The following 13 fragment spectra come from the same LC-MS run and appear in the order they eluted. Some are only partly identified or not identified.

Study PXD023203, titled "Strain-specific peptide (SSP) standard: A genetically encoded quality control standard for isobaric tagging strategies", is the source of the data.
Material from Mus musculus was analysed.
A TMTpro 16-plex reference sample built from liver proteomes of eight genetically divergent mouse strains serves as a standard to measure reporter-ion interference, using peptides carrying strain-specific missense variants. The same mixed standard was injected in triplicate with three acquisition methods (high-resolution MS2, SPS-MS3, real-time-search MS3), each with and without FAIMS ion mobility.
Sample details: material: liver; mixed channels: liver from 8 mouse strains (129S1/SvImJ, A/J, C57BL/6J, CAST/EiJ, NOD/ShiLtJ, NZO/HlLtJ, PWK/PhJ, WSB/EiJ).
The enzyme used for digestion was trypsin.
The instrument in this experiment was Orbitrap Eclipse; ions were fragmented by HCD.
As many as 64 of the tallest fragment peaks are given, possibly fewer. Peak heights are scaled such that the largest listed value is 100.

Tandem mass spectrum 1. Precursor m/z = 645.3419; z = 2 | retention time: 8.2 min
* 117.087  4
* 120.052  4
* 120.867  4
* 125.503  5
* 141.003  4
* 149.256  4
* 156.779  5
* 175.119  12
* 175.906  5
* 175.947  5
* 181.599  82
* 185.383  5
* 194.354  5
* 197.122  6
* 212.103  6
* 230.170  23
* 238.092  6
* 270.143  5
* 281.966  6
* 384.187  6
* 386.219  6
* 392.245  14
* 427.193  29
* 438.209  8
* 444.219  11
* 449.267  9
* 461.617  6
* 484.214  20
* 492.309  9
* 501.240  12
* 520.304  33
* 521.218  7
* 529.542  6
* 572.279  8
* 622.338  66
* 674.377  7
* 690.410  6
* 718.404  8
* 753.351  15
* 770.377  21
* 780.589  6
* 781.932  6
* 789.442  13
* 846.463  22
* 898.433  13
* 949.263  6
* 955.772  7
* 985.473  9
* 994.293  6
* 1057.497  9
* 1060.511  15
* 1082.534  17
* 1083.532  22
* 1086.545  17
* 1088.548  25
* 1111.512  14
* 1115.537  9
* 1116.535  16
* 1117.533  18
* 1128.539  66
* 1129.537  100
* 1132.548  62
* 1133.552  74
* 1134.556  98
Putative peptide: [+304.2071]-SGAPTAGPGS[+27.9949]R
Confidence: 85%
Not ruled out: anything else (15%)
Explained intensity: 23% | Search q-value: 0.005 | Measured neutral mass: 1288.669 Da
Peak annotations: 175.12 [y1], 212.10 [internal GPG], 270.14 [internal APT], 392.25 [b1], 427.19 [y4-NH3], 444.22 [y4], 449.27 [b2], 484.21 [y5-NH3], 492.31 [a3], 501.24 [y5], 520.30 [b3], 572.28 [y6], 690.41 [a5], 718.40 [b5], 753.35 [y8-NH3], 770.38 [y8], 789.44 [b6], 846.46 [b7], 898.43 [y10]

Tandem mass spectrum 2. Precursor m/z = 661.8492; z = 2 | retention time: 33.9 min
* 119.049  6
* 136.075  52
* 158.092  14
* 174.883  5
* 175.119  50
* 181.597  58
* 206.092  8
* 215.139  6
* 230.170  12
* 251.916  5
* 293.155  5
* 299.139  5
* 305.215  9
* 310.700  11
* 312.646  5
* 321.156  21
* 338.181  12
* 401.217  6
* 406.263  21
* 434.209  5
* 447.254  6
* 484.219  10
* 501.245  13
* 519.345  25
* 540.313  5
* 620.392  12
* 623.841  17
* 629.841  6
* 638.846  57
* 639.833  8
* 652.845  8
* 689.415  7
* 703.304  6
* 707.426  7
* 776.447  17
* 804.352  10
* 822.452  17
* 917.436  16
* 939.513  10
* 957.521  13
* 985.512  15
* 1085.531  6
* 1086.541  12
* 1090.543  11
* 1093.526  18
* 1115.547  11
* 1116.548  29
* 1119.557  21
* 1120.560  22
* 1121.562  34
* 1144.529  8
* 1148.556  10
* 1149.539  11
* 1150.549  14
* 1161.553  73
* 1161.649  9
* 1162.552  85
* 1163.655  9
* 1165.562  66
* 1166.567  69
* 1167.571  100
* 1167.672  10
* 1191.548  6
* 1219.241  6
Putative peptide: [+304.2071]-TITSS[+27.9949]YYR
Confidence: 85%
Not ruled out: anything else (15%)
Explained intensity: 27% | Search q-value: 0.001 | Measured neutral mass: 1321.684 Da
Peak annotations: 136.08 [Imm-Y], 158.09 [y1-NH3], 175.12 [y1], 305.22 [cleaved tag], 321.16 [y2-NH3], 338.18 [y2], 406.26 [b1], 484.22 [y3-NH3], 501.25 [y3], 519.35 [b2], 620.39 [b3], 652.85 [p-H2O++], 689.42 [b4-H2O], 703.30 [y5], 707.43 [b4], 804.35 [y6], 822.45 [b5], 917.44 [y7], 957.52 [a6], 985.51 [b6]

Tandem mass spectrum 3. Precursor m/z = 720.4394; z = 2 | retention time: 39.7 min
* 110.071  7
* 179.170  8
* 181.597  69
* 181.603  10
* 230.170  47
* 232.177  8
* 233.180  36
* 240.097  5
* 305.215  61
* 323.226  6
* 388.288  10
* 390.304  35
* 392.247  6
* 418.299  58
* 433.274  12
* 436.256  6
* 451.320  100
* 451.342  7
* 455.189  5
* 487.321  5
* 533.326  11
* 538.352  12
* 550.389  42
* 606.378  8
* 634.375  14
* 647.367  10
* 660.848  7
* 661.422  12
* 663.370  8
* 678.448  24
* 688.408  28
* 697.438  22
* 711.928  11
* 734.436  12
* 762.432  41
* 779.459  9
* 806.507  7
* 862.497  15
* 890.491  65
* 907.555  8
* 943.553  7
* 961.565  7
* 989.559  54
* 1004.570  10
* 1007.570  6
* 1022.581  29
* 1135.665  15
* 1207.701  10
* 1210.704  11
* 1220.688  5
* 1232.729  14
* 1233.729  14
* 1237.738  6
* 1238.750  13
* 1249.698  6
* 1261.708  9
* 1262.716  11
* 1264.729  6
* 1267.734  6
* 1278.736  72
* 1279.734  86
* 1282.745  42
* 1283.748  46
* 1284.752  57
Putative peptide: [+304.2071]-IS[+27.9949]TQQVK[+304.2071]
Confidence: 75%
Not ruled out: [+304.2071]-LSEQQVK[+304.2071] (10%); anything else (15%)
The fragments do not clearly separate these candidates.
Measured neutral mass: 1438.864 Da
Peak annotations under the best match: 305.22 [cleaved tag], 390.30 [a1], 418.30 [b1], 451.32 [y1], 533.33 [b2], 550.39 [y2], 606.38 [a3], 634.38 [b3], 661.42 [y3-NH3], 678.45 [y3], 711.93 [p-NH3++], 734.44 [a4], 762.43 [b4], 806.51 [y4], 862.50 [a5], 890.49 [b5], 907.56 [y5], 961.57 [a6], 989.56 [b6], 1004.57 [y6-H2O], 1022.58 [y6]

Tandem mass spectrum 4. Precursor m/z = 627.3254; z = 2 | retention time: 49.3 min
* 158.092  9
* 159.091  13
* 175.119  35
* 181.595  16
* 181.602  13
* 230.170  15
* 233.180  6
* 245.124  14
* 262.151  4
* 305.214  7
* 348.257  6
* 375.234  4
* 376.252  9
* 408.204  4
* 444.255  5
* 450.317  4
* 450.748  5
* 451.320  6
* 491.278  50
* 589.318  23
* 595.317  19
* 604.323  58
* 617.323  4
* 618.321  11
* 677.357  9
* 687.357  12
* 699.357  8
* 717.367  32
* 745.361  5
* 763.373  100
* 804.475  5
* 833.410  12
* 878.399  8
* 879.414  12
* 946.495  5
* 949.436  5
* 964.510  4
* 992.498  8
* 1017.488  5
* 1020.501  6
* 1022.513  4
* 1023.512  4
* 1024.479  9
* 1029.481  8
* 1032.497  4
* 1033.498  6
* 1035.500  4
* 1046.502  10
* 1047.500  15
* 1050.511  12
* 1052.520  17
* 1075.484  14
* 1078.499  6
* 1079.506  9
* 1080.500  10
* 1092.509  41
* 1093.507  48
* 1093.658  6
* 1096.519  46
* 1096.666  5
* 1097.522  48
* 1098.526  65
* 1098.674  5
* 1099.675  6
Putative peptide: [+304.2071]-ADWS[+27.9949]SLSR
Confidence: 60%
Not ruled out: [+304.2071]-ADWSS[+27.9949]LSR (30%)
Same sequence; the site is what is uncertain.
Measured neutral mass: 1252.636 Da
Peak annotations under the best match: 158.09 [y1-NH3], 159.09 [Imm-W], 175.12 [y1], 245.12 [y2-NH3], 262.15 [y2], 305.21 [cleaved tag], 348.26 [a1], 375.23 [y3], 376.25 [b1], 444.26 [y4-H2O], 491.28 [b2], 618.32 [p-H2O++], 677.36 [b3], 745.36 [y6-H2O], 763.37 [y6], 878.40 [y7], 879.41 [b5], 964.51 [a6], 992.50 [b6]

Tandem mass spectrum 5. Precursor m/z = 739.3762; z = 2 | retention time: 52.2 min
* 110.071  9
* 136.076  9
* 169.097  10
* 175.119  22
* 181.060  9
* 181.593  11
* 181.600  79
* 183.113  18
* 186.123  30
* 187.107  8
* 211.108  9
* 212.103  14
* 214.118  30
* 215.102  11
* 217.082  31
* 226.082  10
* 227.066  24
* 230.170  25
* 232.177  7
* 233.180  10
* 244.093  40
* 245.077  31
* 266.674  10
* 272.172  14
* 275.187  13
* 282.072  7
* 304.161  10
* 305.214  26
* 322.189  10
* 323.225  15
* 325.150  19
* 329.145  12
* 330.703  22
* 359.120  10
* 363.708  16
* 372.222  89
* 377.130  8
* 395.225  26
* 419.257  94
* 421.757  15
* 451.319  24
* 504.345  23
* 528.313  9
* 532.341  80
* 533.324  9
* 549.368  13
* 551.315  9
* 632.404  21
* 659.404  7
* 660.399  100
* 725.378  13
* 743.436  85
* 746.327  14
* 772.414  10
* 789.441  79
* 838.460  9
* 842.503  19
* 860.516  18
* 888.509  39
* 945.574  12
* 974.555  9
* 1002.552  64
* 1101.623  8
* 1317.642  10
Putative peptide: [+304.2071]-NLQT[+27.9949]VNVDEN
Confidence: 90%
Explained intensity: 43% | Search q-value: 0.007 | Measured neutral mass: 1476.738 Da
Peak annotations: 244.09 [y2-H2O], 245.08 [y2-NH3], 305.21 [cleaved tag], 329.15 [internal NVD], 359.12 [y3-H2O], 377.13 [y3], 419.26 [b1], 504.35 [a2], 532.34 [b2], 632.40 [a3], 660.40 [b3], 772.41 [b4-NH3], 789.44 [b4], 860.52 [a5], 888.51 [b5], 974.56 [a6], 1002.55 [b6], 1101.62 [b7]

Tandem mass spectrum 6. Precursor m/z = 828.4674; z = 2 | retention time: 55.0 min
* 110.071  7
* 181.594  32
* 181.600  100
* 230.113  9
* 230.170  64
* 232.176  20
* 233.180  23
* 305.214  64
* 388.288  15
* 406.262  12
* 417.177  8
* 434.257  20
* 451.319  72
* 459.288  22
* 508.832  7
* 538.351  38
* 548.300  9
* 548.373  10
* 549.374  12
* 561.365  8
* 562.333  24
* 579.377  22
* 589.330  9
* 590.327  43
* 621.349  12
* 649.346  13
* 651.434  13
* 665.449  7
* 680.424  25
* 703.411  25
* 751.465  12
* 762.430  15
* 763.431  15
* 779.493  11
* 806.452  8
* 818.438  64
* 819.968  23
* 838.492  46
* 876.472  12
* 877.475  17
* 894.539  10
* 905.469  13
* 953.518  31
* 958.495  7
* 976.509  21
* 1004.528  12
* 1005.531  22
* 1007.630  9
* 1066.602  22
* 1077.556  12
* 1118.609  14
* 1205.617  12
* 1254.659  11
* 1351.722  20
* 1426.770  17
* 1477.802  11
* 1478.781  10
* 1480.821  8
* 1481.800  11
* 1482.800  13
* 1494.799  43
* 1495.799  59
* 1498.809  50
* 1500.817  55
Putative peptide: [+304.2071]-PGMIDSATQK[+304.2071]
Confidence: 99%
Explained intensity: 40% | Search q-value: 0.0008 | Measured neutral mass: 1654.920 Da
Peak annotations: 305.21 [cleaved tag], 417.18 [internal GMID], 451.32 [y1], 459.29 [b2], 561.37 [y2-H2O], 562.33 [a3], 579.38 [y2], 590.33 [b3], 680.42 [y3], 703.41 [b4], 751.47 [y4], 818.44 [b5], 838.49 [y5], 877.48 [a6], 905.47 [b6], 953.52 [y6], 958.50 [b7-H2O], 976.51 [b7], 1066.60 [y7], 1077.56 [b8], 1205.62 [b9], 1254.66 [y9]

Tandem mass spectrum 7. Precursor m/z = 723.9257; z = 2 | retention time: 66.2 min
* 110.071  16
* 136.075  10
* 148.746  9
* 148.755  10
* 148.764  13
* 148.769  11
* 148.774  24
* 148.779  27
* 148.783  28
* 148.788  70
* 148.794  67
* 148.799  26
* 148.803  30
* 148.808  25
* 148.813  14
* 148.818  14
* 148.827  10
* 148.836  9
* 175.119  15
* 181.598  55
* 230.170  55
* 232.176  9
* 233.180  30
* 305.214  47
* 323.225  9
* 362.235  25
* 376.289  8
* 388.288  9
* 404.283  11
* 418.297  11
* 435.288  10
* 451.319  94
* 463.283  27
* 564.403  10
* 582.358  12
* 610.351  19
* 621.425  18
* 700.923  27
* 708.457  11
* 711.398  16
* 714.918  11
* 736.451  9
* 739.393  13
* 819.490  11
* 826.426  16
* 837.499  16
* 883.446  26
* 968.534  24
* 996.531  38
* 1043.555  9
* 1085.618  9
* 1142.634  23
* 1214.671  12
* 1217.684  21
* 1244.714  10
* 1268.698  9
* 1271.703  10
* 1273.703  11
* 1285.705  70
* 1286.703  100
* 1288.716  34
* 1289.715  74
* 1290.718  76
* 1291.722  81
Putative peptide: [+304.2071]-GTFTS[+27.9949]GLK[+304.2071]
Confidence: 50%
Not ruled out: [+304.2071]-GTFT[+27.9949]SGLK[+304.2071] (40%)
Same sequence; the site is what is uncertain.
Measured neutral mass: 1445.837 Da
Peak annotations under the best match: 305.21 [cleaved tag], 362.24 [b1], 435.29 [a2], 451.32 [y1], 463.28 [b2], 564.40 [y2], 582.36 [a3], 610.35 [b3], 621.43 [y3], 711.40 [b4], 714.92 [p-H2O++], 736.45 [y4], 819.49 [y5-H2O], 826.43 [b5], 837.50 [y5], 883.45 [b6], 968.53 [a7], 996.53 [b7], 1085.62 [y7]

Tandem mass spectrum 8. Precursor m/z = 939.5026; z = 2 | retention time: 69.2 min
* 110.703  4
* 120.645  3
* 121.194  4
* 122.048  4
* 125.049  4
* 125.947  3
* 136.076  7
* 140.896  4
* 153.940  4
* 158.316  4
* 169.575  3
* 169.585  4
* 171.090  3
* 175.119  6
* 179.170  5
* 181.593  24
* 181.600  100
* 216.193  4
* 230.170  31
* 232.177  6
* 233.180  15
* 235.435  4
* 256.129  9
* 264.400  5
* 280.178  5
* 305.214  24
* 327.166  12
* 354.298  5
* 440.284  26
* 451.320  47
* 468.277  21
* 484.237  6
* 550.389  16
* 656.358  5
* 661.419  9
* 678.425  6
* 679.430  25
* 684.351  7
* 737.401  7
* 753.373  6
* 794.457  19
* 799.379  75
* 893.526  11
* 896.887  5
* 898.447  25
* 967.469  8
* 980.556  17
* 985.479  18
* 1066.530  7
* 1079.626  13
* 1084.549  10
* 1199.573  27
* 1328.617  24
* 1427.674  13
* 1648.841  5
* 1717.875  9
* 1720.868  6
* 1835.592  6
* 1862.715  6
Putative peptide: [+304.2071]-YS[+27.9949]TDVSVDEVK[+304.2071]
Confidence: 50%
Not ruled out: [+304.2071]-YST[+27.9949]DVSVDEVK[+304.2071] (40%)
Same sequence; the site is what is uncertain.
Measured neutral mass: 1876.991 Da
Peak annotations under the best match: 136.08 [Imm-Y], 305.21 [cleaved tag], 440.28 [a1], 451.32 [y1], 468.28 [b1], 550.39 [y2], 656.36 [a3], 661.42 [y3-H2O], 679.43 [y3], 684.35 [b3], 794.46 [y4], 799.38 [b4], 893.53 [y5], 898.45 [b5], 967.47 [b6-H2O], 980.56 [y6], 985.48 [b6], 1066.53 [b7-H2O], 1079.63 [y7], 1084.55 [b7], 1199.57 [b8], 1328.62 [b9], 1427.67 [b10]

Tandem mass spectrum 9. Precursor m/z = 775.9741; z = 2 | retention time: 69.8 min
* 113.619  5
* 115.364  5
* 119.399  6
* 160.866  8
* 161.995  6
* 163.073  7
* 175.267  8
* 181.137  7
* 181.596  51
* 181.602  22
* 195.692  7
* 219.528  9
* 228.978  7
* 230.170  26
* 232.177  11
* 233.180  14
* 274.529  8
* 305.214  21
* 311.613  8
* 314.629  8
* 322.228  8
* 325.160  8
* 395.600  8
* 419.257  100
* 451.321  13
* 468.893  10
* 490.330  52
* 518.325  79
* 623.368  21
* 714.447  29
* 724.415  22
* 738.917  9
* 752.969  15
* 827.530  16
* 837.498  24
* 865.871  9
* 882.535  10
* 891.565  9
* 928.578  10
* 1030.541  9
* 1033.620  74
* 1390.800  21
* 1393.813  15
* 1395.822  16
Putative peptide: [+304.2071]-NVPVITGS[+27.9949]K[+304.2071]
Confidence: 90%
Explained intensity: 56% | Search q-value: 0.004 | Measured neutral mass: 1549.934 Da
Peak annotations: 305.21 [cleaved tag], 419.26 [b1], 451.32 [y1], 490.33 [a2], 518.33 [b2], 623.37 [y3], 714.45 [b4], 724.42 [y4], 827.53 [b5], 837.50 [y5], 928.58 [b6], 1033.62 [y7]

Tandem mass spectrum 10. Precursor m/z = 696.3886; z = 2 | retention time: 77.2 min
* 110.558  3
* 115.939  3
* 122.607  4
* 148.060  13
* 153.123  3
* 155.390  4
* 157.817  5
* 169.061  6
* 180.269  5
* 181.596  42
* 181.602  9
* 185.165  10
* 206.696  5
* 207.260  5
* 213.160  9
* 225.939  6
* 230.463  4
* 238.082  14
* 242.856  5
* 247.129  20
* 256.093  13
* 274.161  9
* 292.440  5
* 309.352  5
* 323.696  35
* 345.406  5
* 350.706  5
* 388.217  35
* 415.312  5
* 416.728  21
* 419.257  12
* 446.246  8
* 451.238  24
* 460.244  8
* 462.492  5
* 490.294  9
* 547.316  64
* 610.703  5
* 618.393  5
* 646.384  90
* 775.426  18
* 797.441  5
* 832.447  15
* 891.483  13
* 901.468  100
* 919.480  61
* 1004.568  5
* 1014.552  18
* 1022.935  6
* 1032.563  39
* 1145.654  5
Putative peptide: [+304.2071]-NAGVEGSLIVE
Confidence: 99%
Explained intensity: 61% | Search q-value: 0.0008 | Measured neutral mass: 1390.763 Da
Peak annotations: 148.06 [y1], 185.17 [internal IV-CO], 213.16 [internal IV], 247.13 [y2], 419.26 [b1], 490.29 [b2], 547.32 [b3], 618.39 [a4], 646.38 [b4], 775.43 [b5], 832.45 [b6], 891.48 [a7], 901.47 [b7-H2O], 919.48 [b7], 1004.57 [a8], 1014.55 [b8-H2O], 1032.56 [b8], 1145.65 [b9]

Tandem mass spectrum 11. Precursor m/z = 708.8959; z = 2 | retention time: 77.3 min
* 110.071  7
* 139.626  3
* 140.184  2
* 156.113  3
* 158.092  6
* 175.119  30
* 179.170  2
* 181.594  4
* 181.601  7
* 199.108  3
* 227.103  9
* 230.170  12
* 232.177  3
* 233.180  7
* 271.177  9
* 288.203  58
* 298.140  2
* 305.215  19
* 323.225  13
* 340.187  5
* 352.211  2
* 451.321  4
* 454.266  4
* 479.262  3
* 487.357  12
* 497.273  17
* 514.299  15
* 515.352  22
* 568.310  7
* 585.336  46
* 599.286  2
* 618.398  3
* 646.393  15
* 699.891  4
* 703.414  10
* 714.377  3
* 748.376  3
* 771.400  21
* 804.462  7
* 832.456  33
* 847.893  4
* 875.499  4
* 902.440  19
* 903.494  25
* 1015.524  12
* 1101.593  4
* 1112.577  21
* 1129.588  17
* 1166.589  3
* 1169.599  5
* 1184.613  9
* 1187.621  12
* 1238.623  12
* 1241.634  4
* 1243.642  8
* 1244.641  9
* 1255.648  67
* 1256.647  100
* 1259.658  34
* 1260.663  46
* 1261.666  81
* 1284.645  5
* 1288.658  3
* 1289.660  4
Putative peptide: [+304.2071]-PLMGEAPELR
Confidence: 99%
Explained intensity: 46% | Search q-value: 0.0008 | Measured neutral mass: 1415.777 Da
Peak annotations: 158.09 [y1-NH3], 175.12 [y1], 199.11 [internal PE-CO], 227.10 [internal PE], 271.18 [y2-NH3], 288.20 [y2], 298.14 [internal EAP], 305.22 [cleaved tag], 340.19 [internal PEL], 487.36 [a2], 497.27 [y4-NH3], 514.30 [y4], 515.35 [b2], 568.31 [y5-NH3], 585.34 [y5], 618.40 [a3], 646.39 [b3], 699.89 [p-H2O++], 703.41 [b4], 714.38 [y6], 771.40 [y7], 804.46 [a5], 832.46 [b5], 875.50 [a6], 902.44 [y8], 903.49 [b6], 1015.52 [y9], 1101.59 [a8], 1129.59 [b8]

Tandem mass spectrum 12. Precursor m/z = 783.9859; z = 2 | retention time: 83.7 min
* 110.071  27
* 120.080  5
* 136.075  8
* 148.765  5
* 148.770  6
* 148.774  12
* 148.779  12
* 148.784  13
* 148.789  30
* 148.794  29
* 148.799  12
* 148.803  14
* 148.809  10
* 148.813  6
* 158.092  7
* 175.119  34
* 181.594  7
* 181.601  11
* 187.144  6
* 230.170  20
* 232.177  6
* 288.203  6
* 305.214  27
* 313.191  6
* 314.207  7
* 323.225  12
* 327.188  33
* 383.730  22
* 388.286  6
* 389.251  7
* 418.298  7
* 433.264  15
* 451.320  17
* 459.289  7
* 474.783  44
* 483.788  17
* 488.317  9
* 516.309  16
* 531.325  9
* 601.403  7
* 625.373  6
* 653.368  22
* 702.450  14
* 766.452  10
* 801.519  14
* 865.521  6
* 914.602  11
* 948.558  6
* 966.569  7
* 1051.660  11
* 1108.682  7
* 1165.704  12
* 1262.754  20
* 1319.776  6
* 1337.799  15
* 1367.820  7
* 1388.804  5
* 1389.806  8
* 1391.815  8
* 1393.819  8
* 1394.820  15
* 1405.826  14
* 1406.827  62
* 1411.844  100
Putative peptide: [+304.2071]-PGGHLVTLVTLR
Confidence: 99%
Explained intensity: 38% | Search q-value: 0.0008 | Measured neutral mass: 1565.957 Da
Peak annotations: 110.07 [Imm-H], 158.09 [y1-NH3], 175.12 [y1], 288.20 [y2], 305.21 [cleaved tag], 314.21 [internal LVT], 389.25 [y3], 433.26 [b6++], 459.29 [b2], 474.78 [b7-H2O++], 483.79 [b7++], 488.32 [y4], 516.31 [b3], 531.33 [b8-H2O++], 601.40 [y5], 625.37 [a4], 653.37 [b4], 702.45 [y6], 766.45 [b5], 801.52 [y7], 865.52 [b6], 914.60 [y8], 948.56 [b7-H2O], 966.57 [b7], 1051.66 [y9], 1108.68 [y10], 1165.70 [y11]

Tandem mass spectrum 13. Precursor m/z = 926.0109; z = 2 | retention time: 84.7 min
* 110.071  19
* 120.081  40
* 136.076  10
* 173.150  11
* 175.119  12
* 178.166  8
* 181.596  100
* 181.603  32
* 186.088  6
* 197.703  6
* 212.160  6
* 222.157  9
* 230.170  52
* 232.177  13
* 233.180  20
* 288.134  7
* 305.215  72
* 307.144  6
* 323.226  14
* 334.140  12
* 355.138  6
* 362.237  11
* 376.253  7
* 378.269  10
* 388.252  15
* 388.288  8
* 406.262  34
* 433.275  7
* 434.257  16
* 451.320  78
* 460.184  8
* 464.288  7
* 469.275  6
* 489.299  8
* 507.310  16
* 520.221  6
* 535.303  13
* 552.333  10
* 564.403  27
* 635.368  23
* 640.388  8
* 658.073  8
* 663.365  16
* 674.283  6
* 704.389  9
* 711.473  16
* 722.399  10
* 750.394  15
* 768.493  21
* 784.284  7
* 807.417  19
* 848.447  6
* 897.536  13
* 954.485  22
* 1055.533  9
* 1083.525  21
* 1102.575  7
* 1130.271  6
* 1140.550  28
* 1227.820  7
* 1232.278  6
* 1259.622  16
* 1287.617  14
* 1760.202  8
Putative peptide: none found
Measured neutral mass: 1850.007 Da